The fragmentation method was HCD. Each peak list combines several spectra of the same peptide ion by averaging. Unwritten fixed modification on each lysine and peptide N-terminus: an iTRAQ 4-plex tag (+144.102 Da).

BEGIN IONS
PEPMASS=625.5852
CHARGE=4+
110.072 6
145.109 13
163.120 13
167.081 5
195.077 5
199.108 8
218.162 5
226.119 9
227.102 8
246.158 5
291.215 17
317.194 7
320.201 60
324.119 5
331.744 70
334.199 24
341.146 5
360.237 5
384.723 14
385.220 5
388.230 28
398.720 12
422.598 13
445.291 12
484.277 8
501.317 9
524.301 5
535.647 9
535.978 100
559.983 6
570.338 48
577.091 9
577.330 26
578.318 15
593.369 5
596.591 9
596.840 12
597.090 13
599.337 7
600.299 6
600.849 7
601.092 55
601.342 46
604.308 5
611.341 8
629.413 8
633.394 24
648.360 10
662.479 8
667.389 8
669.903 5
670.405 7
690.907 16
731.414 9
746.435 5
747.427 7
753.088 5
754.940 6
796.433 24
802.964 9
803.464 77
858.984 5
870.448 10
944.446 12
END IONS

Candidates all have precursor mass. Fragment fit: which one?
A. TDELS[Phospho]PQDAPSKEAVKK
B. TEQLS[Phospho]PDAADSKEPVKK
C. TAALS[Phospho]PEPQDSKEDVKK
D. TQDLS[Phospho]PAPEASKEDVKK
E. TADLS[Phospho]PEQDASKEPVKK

TAALS[Phospho]PEPQDSKEDVKK (C). Count of matched b and y ions: 5 for A, 5 for B, 14 for C, 6 for D and 5 for E.

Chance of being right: 99%
Peak assignments: 145.109 is whole tag, 199.108 is internal-PE-CO, 218.162 is a1, 226.119 is internal-PQ, 227.102 is internal-PE, 246.158 is b1, 291.215 is y1, 317.194 is b2, 331.744 is y3++, 341.146 is internal-PQD, 360.237 is a3, 388.230 is b3, 422.598 is y7+++, 501.317 is b4, 535.978 is y10+++, 570.338 is b5-H3PO4, 601.092 is precursor-H3PO4++++, 601.342 is precursor-H3PO4++++ iso1, 604.308 is internal-DSKE, 611.341 is y12+++, 633.394 is y7++, 662.479 is y3, 667.389 is b6-H3PO4, 690.907 is y8++, 754.940 is y9++, 796.433 is b7-H3PO4, 803.464 is y10++, 858.984 is y11-H2O++